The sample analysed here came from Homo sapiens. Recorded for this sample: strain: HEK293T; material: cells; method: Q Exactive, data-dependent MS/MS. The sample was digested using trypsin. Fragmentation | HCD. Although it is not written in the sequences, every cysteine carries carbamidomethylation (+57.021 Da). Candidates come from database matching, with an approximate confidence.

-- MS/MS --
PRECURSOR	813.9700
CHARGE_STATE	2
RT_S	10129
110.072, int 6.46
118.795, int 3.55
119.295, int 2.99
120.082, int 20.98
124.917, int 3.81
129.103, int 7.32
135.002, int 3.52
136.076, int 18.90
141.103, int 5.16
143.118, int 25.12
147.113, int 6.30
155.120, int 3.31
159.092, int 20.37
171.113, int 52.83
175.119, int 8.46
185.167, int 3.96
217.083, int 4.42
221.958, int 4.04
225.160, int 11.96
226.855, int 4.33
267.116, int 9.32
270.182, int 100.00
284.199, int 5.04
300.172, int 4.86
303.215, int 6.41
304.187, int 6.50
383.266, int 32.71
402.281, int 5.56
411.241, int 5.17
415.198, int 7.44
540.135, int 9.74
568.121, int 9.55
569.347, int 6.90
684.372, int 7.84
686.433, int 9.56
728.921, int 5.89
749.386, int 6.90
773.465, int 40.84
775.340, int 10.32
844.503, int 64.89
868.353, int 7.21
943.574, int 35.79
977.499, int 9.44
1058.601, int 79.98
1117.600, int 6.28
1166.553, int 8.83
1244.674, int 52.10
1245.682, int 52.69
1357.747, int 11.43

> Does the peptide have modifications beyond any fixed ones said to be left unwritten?
No modification to report.

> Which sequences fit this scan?
AVVLWDVASGQVVRK
Chance of being right: 99%

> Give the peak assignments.
y1-H2O 129.103
a2 143.118
y1 147.113
Imm-W 159.092
b2 171.113
b3 270.182
int LW 300.172
y2 303.215
b4 383.266
y3 402.281
int LWD 415.198
b5 569.347
b6 684.372
y6 686.433
y13(2+) 728.921
y7 773.465
y8 844.503
y9 943.574
y10 1058.601
y11 1244.674
y11 isotope 1245.682
y12 1357.747

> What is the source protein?
WD repeat domain-containing protein 83 (WDR83, Q9BRX9), residues 90 to 104.

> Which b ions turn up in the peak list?
b2, b3, b4, b5 and b6.